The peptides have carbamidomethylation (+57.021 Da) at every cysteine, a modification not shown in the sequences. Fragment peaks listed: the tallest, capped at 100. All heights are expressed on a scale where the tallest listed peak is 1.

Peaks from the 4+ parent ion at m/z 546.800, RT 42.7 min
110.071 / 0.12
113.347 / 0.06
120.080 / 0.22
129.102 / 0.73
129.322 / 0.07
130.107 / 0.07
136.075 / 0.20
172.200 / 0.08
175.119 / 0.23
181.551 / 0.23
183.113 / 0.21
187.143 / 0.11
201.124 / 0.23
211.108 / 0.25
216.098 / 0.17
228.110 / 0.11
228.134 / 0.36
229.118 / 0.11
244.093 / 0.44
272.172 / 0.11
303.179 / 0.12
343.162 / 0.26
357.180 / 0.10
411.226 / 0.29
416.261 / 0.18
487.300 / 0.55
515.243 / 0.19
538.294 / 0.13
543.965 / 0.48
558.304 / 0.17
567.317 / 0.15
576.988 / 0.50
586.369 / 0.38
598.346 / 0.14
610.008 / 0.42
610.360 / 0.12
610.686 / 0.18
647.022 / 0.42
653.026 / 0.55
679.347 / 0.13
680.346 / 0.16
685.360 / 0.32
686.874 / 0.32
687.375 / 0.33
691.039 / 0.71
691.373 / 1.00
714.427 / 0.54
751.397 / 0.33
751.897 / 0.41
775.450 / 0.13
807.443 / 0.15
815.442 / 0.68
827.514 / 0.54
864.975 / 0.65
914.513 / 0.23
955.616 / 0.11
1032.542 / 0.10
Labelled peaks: y1 = 175.12, y2 = 303.18, y3 = 416.26, y4 = 487.30, y5 = 586.37, y6 = 714.43, y7 = 827.51, y8 = 955.62, y11 2+ = 686.87, y12 2+ = 751.40, y13 2+ = 815.44, y13 3+ = 543.97, y14 2+ = 864.98, y14 3+ = 576.99, y15 2+ = 914.51, y15 3+ = 610.01, y16 3+ = 653.03, y17 3+ = 691.04, b2 = 228.13, b3 = 357.18, b11 2+ = 679.35, y10-NH3 2+ = 598.35, b2-NH3 = 211.11, b5-NH3 = 538.29, int(EV-CO) = 201.12, int(NE-CO) = 216.10, int(EV) = 229.12, int(NE) = 244.09, int(NEV) = 343.16, y11 2+ 13C = 687.38, y17 3+ 13C = 691.37, y12 2+ 13C = 751.90
Likeliest peptide: INEVVKECQEKLQVALQR [confident]
Mods: only the fixed ones; Chemical formula: C93H162N28O30S; Bond coverage: 15 of 17; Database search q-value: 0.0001; Protein match: E3 ubiquitin-protein ligase TRIM22 (TRIM22, Q8IYM9); Precursor neutral mass: 2183.171 Da; Residues the ladder does not order: C8-E10

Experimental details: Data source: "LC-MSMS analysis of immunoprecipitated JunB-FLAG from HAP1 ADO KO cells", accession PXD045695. Organism of origin: Homo sapiens. Conditions of this sample: strain: HAP1; material: cells; genotype: ADO knockout, transfected with JUNB-FLAG plasmid; health: chronic myelogenous leukemia derived cell line; treatment: non-targeting control siRNA; dose: 25 nM siRNA; medium: IMDM; extract: JUNB-FLAG immunoprecipitation (Flag-Trap), Arg-C digest. Note that the data were acquired on Orbitrap Eclipse with HCD fragmentation.